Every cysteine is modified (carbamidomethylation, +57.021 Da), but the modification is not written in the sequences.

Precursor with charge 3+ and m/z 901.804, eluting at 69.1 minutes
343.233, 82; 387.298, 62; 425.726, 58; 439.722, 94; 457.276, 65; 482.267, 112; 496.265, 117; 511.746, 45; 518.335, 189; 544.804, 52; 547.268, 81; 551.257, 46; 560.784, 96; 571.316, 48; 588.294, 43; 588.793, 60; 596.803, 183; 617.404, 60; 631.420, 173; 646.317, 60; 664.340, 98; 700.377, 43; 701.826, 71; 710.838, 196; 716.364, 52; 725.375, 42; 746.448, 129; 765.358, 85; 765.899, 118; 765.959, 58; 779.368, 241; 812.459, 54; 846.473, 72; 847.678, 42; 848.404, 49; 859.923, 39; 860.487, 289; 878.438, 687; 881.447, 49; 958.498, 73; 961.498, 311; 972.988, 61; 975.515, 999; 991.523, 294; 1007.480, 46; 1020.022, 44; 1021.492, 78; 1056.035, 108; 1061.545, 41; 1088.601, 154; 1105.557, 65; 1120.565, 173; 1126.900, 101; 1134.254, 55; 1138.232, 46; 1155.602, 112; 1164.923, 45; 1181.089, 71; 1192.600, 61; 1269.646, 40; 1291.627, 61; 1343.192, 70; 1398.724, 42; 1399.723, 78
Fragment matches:
m/z 343.233: y3 +PVK
m/z 457.276: y4 +N
m/z 571.316: y5 +N
m/z 812.459: y7 +LQ
m/z 1155.602: y10 +VDE
m/z 1398.724: y13 +GSV
m/z 511.746: b10(2+)
m/z 547.268: b11(2+) +A
m/z 1192.600: b12 +V
m/z 596.803: b12(2+)
m/z 725.375: b15(2+) +LGS
m/z 1181.089: b23(2+)
m/z 588.294: b12-17(2+)
m/z 716.364: b15-18(2+)
m/z 765.899: b16-18(2+)
m/z 588.793: b12-17(2+)+i
Putative peptide: ISHEVAEAANAVLGSVVDELQNNPVK
Certainty: 90%
PTMs: none
Chemical formula: C116H191N33O41
Explained intensity: 16%
Bond coverage: 10 of 25
Precursor neutral mass: 2702.390 Da
Stretches of unproven order: I1-N10, G14-S15, V17-E19, L20-Q21, P24-K26

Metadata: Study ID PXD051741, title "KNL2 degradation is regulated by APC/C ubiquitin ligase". The specimen is from Arabidopsis thaliana. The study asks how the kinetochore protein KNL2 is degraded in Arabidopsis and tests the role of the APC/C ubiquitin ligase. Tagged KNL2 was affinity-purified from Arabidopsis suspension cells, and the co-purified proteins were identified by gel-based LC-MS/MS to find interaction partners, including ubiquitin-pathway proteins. Recorded for this sample: extract: IgG bead affinity purification, in-gel tryptic digest. Protein cleavage by trypsin. Instrument for these spectra: maXis.